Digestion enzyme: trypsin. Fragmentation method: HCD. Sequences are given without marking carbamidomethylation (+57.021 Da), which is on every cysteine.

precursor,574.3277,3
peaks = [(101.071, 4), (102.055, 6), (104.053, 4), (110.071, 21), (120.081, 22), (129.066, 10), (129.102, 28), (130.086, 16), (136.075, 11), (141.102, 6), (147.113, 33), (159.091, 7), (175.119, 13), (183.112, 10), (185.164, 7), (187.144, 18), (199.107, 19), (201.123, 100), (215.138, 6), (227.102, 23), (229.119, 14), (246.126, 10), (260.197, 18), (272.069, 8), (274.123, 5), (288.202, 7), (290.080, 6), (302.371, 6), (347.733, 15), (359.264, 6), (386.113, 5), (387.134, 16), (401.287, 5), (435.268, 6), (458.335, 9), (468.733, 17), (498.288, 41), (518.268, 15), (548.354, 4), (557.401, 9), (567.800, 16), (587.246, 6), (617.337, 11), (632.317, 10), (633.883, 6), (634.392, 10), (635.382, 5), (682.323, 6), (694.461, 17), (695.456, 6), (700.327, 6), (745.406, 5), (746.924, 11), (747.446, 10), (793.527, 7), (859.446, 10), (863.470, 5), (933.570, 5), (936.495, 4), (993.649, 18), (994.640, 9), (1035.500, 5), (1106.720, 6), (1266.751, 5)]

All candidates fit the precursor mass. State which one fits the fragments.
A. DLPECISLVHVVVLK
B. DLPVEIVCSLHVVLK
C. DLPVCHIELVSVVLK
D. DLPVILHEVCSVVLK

Answer: A, DLPECISLVHVVVLK.

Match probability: 0.99
Fragment matches:
- E immonium, 102.055
- H immonium, 110.071
- y(1)-H2O, 129.102
- y(1)-NH3, 130.086
- y(1), 147.113
- int PE-CO, 199.107
- a(2), 201.123
- int PE, 227.102
- b(2), 229.119
- int CI-CO, 246.126
- y(2), 260.197
- int EC-H2O, 272.069
- int CI, 274.123
- int EC, 290.080
- y(6)(2+), 347.733
- y(3), 359.264
- int PEC, 387.134
- int VHVV, 435.268
- y(4), 458.335
- y(13)(3+), 498.288
- y(5), 557.401
- int PECIS, 587.246
- b(11)(2+), 632.317
- y(11)(2+), 633.883
- y(6), 694.461
- y(6)+i, 695.456
- int PECISL, 700.327
- y(13)(2+), 746.924
- y(7), 793.527
- y(9), 993.649
- y(9)+i, 994.640
- y(10), 1106.720
- y(11), 1266.751